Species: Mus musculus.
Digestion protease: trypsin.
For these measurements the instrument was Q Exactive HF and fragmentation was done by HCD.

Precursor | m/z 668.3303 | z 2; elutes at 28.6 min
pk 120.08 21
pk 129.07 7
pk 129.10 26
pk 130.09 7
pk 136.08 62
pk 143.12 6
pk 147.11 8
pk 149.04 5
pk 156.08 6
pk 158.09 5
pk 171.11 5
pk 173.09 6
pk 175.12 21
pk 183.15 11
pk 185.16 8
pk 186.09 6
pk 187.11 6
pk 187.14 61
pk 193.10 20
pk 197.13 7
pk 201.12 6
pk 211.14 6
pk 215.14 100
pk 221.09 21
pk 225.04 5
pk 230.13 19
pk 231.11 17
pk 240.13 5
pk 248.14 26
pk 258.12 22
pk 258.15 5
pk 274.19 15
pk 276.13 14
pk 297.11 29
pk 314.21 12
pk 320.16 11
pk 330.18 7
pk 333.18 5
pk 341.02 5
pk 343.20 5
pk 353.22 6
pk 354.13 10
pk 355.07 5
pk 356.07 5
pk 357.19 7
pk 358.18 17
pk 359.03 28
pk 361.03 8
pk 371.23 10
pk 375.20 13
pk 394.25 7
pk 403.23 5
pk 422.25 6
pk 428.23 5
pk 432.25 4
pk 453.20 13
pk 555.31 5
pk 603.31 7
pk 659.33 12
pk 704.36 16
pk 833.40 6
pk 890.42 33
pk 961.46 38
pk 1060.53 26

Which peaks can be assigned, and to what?
y1 at 175.12, y2 at 274.19, y3 at 403.23, y5 at 603.31, y6 at 704.36, y7 at 833.40, y8 at 890.42, y9 at 961.46, y10 at 1060.53, b2 at 276.13, b3 at 375.20, y1-NH3 at 158.09, b2-H2O at 258.12, b3-H2O at 357.19, b3-NH3 at 358.18, b4-H2O at 428.23, a2 at 248.14, prec-H2O^2+ at 659.33, immonium F at 120.08

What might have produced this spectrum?
1. QFVAGETAEEVR, 99%

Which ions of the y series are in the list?
y1, y2, y3, y5, y6, y7, y8, y9 and y10.

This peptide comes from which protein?
Hydroxyproline dehydrogenase (Prodh2, Q8VCZ9), residues 83 to 94.